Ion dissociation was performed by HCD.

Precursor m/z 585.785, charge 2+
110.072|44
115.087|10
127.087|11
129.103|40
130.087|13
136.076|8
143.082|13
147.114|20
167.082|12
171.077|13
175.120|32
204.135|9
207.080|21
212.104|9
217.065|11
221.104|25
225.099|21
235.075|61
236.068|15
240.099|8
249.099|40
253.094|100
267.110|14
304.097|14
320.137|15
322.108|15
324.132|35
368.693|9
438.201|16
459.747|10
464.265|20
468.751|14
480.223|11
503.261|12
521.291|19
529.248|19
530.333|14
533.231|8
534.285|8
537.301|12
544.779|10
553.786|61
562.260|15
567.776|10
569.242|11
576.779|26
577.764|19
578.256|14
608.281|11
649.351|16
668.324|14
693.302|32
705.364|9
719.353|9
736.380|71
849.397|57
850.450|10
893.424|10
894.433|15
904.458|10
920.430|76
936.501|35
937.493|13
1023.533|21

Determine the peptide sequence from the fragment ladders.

Precursor (2+) at m/z 585.785: neutral mass 1169.555 Da.

y series, C-terminal end first, starting from the mass of water plus a proton (19.018):
y1 147.114: +128.096 = K
y? 521.291: +374.177 = an unassigned stretch
y? 649.351: +128.060 = Q
y? 736.380: +87.029 = S
y? 936.501: +200.121 = a gap that may be L/I + S, or T + V (this step gives no order)
y? 1023.533: +87.032 = S
From the final y ion to the full peptide (MH+): 147.03 = M(+15.99)

b ladder, read from the N-terminal end, beginning with a proton (1.007):
b2 235.075: +234.068 = a gap that may be M(+15.99) + S (this step gives no order)
b3 322.108: +87.033 = S

Across the two ladders, b 322.108 to the complement of y 736.380: 113.08 = L/I

From these steps alone: M(+15.99)SSLSQ<374.177>K. Read L as L or I.

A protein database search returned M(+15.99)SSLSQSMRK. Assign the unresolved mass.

The gap of 374.177 is SMR, calculated 374.174.
Total: 1169.553 Da calculated, 1169.555 Da from the precursor.

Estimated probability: 0.99
Assignments: 147.114 [y1 +K] | 521.291 [y4 +SMR] | 649.351 [y5 +Q] | 736.380 [y6 +S] | 368.693 [y6^2] | 936.501 [y8 +SL] | 468.751 [y8^2] | 1023.533 [y9 +S] | 235.075 [b2 +M(+15.99)S] | 322.108 [b3 +S] | 129.103 [y1-18] | 130.087 [y1-17] | 719.353 [y6-17] | 459.747 [y8-18^2] | 503.261 [y9-18^2] | 171.077 [b2-64] | 217.065 [b2-18] | 304.097 [b3-18] | 207.080 [a2] | 553.786 [p-64^2] | 576.779 [p-18^2]
Probable second peptide in the scan: DHAGVMGESNR, 2+, precursor 586.76. Ions: 175.120 [y1] | 253.094 [b2] | 324.132 [b3] | 480.223 [b5] | 562.260 [y5] | 693.302 [y6] | 849.397 [y8] | 920.430 [y9]